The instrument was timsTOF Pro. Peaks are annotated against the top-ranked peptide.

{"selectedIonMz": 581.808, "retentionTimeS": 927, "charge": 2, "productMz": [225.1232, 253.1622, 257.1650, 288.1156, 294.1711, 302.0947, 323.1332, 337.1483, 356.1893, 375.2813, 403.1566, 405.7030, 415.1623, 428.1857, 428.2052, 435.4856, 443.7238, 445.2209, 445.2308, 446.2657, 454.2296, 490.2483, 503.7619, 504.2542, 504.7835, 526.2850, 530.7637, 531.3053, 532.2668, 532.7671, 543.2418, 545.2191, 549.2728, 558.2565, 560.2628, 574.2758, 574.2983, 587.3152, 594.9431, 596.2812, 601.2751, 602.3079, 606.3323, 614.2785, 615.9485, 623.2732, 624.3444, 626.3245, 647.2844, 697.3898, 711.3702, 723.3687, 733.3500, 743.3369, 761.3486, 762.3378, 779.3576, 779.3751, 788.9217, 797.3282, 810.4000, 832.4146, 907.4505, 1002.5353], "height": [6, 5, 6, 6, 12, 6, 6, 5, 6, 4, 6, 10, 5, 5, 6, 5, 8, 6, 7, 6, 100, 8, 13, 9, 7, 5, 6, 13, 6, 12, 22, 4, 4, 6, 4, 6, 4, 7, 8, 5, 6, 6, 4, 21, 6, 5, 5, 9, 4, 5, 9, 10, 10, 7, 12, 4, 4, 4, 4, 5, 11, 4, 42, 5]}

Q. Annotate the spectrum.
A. 723.3687 = y6, 810.4000 = y7 +S, 405.7030 = y7^2, 907.4505 = y8 +P, 454.2296 = y8^2, 503.7619 = y9^2 +V, 445.2209 = y8-H2O^2, 543.2418 = int(PSKDD), 614.2785 = int(PSKDDA)

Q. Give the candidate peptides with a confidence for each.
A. VGVPSKDDAFK
Confidence: confident, 99%

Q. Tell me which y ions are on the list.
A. y6, y7, y8 and y9.

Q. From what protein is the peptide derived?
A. Alcohol dehydrogenase 1 (P12886, Pisum sativum), residues 296 to 306 (other genes whose proteins hold it: 9).

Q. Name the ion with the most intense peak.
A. Ion y8^2 is the peak at m/z 454.2296: the last 8 residues (PSKDDAFK), charge 2+.

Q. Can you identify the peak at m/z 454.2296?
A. The peak at m/z 454.2296 is assigned to y8^2, which represents the last 8 residues (PSKDDAFK), charge 2+.